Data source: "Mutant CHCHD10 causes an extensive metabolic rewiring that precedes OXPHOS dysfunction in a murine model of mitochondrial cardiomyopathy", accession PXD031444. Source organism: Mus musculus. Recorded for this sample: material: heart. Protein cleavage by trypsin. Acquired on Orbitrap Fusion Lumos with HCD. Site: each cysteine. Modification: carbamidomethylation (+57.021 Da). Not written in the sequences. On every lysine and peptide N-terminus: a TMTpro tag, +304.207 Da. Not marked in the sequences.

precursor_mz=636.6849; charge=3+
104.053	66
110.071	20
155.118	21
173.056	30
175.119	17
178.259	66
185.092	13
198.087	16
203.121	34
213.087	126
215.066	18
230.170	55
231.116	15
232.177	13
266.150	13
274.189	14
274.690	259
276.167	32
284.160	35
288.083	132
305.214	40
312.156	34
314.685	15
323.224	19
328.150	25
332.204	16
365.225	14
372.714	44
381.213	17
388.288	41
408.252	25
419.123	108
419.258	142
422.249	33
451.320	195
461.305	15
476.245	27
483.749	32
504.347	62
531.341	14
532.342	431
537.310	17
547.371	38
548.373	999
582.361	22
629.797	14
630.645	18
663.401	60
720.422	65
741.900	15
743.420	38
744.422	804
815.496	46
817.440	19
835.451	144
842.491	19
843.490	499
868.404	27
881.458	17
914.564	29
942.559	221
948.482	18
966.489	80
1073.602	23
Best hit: NLPDVVMN[Deamidated]GDPK
Assignment confidence: 99%
Next best: none close
Elemental formula: C71[13C]14H140N16[15N]4O26S; Precursor mass error: +0.5 ppm; Matched intensity: 85%; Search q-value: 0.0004; Protein match: Cysteine desulfurase (Nfs1, Q9Z1J3); Protein positions: 338-349; Residues the ladder does not order: P3-D4
What each peak is:
451.320 → y1
548.373 → y2
274.690 → y2 2+
663.401 → y3
332.204 → y3 2+
720.422 → y4
835.451 → y5
966.489 → y6
483.749 → y6 2+
419.258 → b1
532.342 → b2
744.422 → b4
843.490 → b5
942.559 → b6
1073.602 → b7
817.440 → y5-H2O
948.482 → y6-H2O
504.347 → a2
815.496 → a5
914.564 → a6
173.056 → int. N[Deamidated]G
185.092 → int. PD-CO
203.121 → int. VM-CO
213.087 → int. PD
231.116 → int. VM
288.083 → int. N[Deamidated]GD
312.156 → int. PDV
419.123 → int. MN[Deamidated]GD
104.053 → immonium M
305.214 → cleaved tag